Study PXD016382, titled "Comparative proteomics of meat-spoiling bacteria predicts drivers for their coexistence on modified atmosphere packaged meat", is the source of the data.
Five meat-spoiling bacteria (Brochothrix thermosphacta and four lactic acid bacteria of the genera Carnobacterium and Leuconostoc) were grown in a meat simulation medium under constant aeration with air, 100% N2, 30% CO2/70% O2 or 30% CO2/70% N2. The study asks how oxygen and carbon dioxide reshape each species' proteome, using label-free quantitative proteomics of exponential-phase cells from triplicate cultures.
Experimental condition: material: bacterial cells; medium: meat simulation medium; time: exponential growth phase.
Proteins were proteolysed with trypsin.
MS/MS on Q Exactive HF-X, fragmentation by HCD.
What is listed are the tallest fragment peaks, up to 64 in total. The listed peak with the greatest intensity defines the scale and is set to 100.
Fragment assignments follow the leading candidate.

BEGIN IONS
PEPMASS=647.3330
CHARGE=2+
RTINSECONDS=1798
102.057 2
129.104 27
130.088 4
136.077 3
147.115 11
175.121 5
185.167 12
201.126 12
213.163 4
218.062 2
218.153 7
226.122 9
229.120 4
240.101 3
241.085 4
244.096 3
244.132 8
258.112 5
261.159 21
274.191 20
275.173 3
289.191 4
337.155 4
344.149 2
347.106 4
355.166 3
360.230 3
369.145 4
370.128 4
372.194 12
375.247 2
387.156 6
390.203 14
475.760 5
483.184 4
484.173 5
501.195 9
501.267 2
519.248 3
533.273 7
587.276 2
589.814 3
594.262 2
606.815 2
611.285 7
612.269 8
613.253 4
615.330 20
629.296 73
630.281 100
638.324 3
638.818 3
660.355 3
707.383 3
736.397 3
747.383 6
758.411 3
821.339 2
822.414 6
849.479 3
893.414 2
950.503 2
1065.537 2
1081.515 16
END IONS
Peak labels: 129.104 y1-H2O+; 615.330 p-CH4SO++; 201.126 a2+; 147.115 y1+; 533.273 y10++; 218.153 y2+; 822.414 y8+; 475.760 y9++; 229.120 b2+; 289.191 y3+; 130.088 y1-NH3+; 758.411 y8-CH4SO+; 589.814 y11++; 707.383 y7+; 360.230 y4+; 638.324 p-H2O++; 638.818 p-NH3++; 587.276 b5+; 1065.537 y10+; 344.149 b3+; 950.503 y9+; 821.339 b7+
Rank 1: DLDKDSM[+15.9949]IAAAK (secure, 99%)
Chemical formula: C53H92N14O21S
Calculated monoisotopic mass: 1292.6282 Da
Cleavages seen: 10 of 11
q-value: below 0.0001
From protein: Leucine--tRNA ligase (leuS, A0ABP2AZG6)
Neutral mass: 1292.651 Da
Residues the ladder does not order: S6-M7